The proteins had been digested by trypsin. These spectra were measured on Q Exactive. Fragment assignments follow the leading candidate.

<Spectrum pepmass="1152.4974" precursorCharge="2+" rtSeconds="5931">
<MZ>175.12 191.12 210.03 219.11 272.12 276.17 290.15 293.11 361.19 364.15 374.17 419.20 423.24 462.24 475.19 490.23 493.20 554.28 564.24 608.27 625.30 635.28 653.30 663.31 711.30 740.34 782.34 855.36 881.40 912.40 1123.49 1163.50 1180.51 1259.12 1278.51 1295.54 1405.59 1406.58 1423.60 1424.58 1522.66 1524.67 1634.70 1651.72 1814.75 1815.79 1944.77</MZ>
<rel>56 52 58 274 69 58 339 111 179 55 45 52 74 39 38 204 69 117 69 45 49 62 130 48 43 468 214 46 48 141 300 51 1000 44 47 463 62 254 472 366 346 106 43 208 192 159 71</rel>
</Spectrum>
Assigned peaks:
1180.51: y11
1423.60: y13
740.34: y6
1295.54: y12
1522.66: y14
290.15: b3
1123.49: y10
219.11: b2
1406.58: y13-NH3
782.34: b7
1651.72: y15
490.23: b5
361.19: b4
912.40: y8
653.30: b6
554.28: y4
293.11: int(EY)
423.24: y3
272.12: int(AAE)
493.20: int(AEYE)
1405.59: y13-H2O
276.17: y2
175.12: y1
364.15: int(AEY)
419.20: int(FAAE)
191.12: a2
1163.50: b11-H2O
625.30: a6
881.40: b8
1278.51: y12-NH3
855.36: y7
1634.70: y15-NH3
462.24: a5
Peptide: AFAAEYEVQDGPNGDGEMFTR 99%
Modifications: none | Theoretical neutral mass: 2302.9801 Da | Precursor mass error: +0.1 ppm | Matched intensity: 82% | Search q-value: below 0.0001 | Measured neutral mass: 2302.980 Da